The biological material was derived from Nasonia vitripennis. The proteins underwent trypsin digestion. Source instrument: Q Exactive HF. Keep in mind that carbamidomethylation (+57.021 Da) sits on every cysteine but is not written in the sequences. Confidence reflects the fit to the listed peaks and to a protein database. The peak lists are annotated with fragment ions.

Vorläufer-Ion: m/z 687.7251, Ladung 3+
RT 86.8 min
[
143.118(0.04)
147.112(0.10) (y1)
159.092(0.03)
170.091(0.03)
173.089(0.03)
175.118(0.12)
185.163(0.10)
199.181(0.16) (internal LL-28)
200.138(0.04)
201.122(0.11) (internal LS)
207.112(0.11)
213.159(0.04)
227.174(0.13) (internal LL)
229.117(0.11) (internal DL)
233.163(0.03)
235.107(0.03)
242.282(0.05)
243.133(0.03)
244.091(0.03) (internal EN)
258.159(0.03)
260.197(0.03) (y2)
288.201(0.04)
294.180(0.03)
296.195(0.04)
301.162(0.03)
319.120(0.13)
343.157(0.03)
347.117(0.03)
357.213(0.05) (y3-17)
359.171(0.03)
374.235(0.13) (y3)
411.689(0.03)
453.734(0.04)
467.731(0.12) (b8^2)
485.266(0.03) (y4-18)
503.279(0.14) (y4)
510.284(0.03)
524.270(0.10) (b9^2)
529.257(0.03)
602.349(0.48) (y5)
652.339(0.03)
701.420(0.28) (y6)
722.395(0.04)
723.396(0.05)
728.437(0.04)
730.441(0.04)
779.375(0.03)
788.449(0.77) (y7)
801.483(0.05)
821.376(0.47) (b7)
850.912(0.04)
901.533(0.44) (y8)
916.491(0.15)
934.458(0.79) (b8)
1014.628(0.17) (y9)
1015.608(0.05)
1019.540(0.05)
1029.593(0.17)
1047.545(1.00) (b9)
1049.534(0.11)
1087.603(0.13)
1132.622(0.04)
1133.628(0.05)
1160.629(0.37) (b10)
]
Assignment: ITRGDYDLLLLSVVENLK (very high, 99%)
Calculated mass: 2060.1518 Da
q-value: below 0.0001
Protein: Dipeptidyl peptidase 3 (100117644, A0A7M7H393)
Order not shown by the fragments: I1-D7